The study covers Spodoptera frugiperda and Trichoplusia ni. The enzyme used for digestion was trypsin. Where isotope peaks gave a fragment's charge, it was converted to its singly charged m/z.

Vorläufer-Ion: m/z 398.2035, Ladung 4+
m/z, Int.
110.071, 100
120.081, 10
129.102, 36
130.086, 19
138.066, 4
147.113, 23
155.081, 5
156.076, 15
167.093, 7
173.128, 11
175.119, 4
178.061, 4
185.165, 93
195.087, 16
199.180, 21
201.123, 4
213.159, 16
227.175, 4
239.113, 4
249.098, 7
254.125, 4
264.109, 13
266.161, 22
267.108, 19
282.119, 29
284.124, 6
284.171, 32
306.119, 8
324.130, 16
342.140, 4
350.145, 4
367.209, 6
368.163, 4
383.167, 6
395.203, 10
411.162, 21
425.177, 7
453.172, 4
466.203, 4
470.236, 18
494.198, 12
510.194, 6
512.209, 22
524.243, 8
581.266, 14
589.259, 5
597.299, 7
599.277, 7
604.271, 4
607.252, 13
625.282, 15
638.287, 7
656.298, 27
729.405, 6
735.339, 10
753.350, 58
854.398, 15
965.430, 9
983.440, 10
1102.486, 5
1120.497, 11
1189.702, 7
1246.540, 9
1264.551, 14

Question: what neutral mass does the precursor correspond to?
By the relation M = (m/z − 1.00728) × 4, M is 1588.785 Da.

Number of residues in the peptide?
Length: 15 residues.

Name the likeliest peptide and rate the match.
VILSGHETPGEGEHK, 0.99

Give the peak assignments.
110.071 imm(H) | 185.165 a2+ | 753.350 y7+ | 129.102 y1-H2O+ | 284.171 y2+ | 282.119 int(SGH) | 656.298 y6+ | 147.113 y1+ | 266.161 y2-H2O+ | 411.162 int(SGHE) | 199.180 int(IL-CO) | 267.108 int(HE) | 130.086 y1-NH3+ | 470.236 y4+ | 324.130 int(GHE) | 195.087 int(GH) | 213.159 b2+ | 854.398 y8+ | 581.266 y5-H2O+ | 1264.551 y12+ | 264.109 int(SGH-H2O) | 1120.497 y10+ | 173.128 int(LS-CO) | 735.339 y7-H2O+ | 983.440 y9+ | 395.203 y3-H2O+ | 1246.540 y12-H2O+ | 965.430 y9-H2O+ | 306.119 int(GHE-H2O) | 638.287 y6-H2O+ | 167.093 int(GH-CO) | 599.277 y5+ | 249.098 int(HE-H2O) | 425.177 int(GHET) | 284.124 int(PGE) | 1102.486 y10-H2O+ | 155.081 int(PG) | 589.259 y11++ | 453.172 int(EGEH) | 201.123 int(LS) | 239.113 int(HE-CO) | 227.175 int(IL)

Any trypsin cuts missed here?
No, none.

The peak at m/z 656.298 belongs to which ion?
The annotation at m/z 656.298 is y6+, which stands for the last 6 residues (GEGEHK), charge 1+.

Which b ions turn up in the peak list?
b2.

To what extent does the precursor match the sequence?
The m/z calculates to 398.2034, so the error is +0.2 ppm.